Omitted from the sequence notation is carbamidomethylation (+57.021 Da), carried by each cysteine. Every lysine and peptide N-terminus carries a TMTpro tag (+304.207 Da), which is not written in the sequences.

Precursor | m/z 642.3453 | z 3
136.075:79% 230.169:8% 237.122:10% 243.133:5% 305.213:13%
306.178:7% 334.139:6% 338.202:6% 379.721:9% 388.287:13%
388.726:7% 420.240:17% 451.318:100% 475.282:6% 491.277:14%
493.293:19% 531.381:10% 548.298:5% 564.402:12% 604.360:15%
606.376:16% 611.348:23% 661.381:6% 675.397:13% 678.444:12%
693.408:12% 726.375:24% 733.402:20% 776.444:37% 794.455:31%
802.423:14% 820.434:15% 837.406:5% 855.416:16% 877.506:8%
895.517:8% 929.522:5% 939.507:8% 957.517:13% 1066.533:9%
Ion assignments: 451.318 = y1, 611.348 = y2, 306.178 = y2++, 726.375 = y3, 855.416 = y4, 493.293 = b2, 606.376 = b3, 693.408 = b4, 794.455 = b5, 957.517 = b6, 837.406 = y4-H2O, 475.282 = b2-H2O, 675.397 = b4-H2O, 776.444 = b5-H2O, 939.507 = b6-H2O, 929.522 = a6, 243.133 = int. LE, 136.075 = imm(Y), 305.213 = cleaved tag
Call: STLSTYLEDCK
Confidence in the match: firm, 99%
Lower-ranked matches: none
Mods: only the fixed ones | Precursor mass error: +1.7 ppm | Protein: COMM domain-containing protein 3 (COMMD3, Q9UBI1) | Location: 81-91 | Neutral mass: 1924.014 Da

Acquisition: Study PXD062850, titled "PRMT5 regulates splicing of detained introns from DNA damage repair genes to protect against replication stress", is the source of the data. The sample is from Homo sapiens. Recorded for this sample: material: Merkel cell carcinoma cells. The protease used was trypsin. MS2 spectra: HCD, acquired on Orbitrap Eclipse.